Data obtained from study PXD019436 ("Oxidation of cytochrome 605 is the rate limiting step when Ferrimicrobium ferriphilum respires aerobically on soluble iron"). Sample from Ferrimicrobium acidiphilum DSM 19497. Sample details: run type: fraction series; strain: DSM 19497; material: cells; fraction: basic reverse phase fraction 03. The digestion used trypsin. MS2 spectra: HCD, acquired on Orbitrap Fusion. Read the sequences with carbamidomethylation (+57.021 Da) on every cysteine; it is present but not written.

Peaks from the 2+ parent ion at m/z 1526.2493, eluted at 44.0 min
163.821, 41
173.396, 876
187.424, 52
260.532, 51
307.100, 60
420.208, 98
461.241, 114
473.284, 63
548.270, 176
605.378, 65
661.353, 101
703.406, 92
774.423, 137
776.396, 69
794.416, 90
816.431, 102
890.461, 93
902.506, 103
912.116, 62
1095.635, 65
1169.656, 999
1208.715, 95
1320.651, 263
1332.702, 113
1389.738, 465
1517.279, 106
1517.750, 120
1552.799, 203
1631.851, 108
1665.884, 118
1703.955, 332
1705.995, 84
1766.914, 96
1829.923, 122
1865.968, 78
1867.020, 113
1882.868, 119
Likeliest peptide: TYTLVNTGSTSCTLYGYPGLQLLGASGQ[Deamidated]K
How sure: strong
Modifications: deamidation on Q28 | Calculated mass: 3050.4907 Da | Mass error: -2.2 ppm | Bonds covered: 11 of 28
Peak labels:
420.208,y(4)
461.241,b(4)-H2O
548.270,y(6)
661.353,y(7)
774.423,y(8)
776.396,b(7)-NH3
902.506,y(9)
1169.656,y(12)
1332.702,y(13)
1389.738,y(14)
1517.750,parent-NH3(2+)
1552.799,y(15)
1665.884,y(16)
1766.914,y(17)
1882.868,b(17)